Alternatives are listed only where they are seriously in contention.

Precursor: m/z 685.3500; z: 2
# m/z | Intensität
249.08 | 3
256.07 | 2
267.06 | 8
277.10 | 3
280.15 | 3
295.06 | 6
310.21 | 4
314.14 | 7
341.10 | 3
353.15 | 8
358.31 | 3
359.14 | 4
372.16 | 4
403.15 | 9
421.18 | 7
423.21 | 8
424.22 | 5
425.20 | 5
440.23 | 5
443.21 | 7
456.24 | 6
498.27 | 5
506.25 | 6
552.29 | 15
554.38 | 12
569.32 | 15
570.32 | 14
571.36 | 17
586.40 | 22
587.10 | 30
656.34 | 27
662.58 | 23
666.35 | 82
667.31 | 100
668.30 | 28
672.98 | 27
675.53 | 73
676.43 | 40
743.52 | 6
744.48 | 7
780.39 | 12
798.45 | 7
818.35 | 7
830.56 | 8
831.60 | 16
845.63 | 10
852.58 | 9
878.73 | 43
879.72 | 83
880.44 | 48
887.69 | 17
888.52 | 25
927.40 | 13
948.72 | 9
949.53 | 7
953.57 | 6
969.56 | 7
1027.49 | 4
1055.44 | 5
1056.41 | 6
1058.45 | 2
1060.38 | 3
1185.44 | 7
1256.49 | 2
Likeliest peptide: IAEEFEVELER(+6) [fairly high]
Error: -1.0 ppm
Cleavages seen: 8 of 10
Species: Homo sapiens
Stretches of unproven order: E6-V7, E10-R11
Peak identities: 310.21: y2, 423.21: y3, 552.29: y4, 780.39: y6, 927.40: y7, 1056.41: y8, 1185.44: y9, 1256.49: y10, 314.14: b3, 443.21: b4, 818.35: b7, 1060.38: b9, 425.20: b4-H2O

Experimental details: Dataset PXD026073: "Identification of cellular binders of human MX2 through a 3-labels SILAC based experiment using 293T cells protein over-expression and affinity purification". The sample comes from Homo sapiens. Conditions of this sample: strain: 293T; material: cell lysate; extract: streptavidin affinity purification. Protein cleavage by trypsin. Instrument used: LTQ Orbitrap Velos. Fragment tolerance: 0.5 m/z.